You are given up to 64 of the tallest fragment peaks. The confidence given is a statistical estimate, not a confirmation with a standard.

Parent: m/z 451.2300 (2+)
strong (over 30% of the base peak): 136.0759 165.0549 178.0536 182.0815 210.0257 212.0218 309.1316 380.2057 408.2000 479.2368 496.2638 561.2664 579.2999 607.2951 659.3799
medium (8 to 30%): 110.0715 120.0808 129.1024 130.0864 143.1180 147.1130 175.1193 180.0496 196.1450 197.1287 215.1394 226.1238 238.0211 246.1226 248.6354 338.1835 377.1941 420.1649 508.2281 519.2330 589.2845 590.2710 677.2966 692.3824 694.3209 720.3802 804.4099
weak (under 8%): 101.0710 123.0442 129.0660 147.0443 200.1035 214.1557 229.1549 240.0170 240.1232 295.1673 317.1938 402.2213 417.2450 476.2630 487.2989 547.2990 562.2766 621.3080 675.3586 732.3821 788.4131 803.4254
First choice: GGGHVAQIY, 98%
Calculated mass: 900.4454 Da; Precursor error: +0.1 ppm; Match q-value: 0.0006; Source protein: Small ribosomal subunit protein uS9 (Rps16, P14131); Protein positions: 74-82; Termini: one end was not made by the enzyme
Marked peaks: {"101.07": "imm. Q", "110.07": "imm. H", "136.08": "imm. Y", "182.08": "y1", "240.12": "b6 2+", "295.17": "y2", "309.13": "b4", "380.21": "a5", "408.20": "b5", "479.24": "b6", "579.30": "a7", "589.28": "b7-H2O", "590.27": "b7-NH3", "607.30": "b7", "692.38": "a8", "720.38": "b8"}

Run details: The origin of the sample is Mus musculus. Enzyme used for proteolysis: trypsin. Which instrument? Orbitrap Fusion Lumos. These are deconvoluted peaks, so an ion of higher charge, the precursor included, can appear at its 1+ m/z.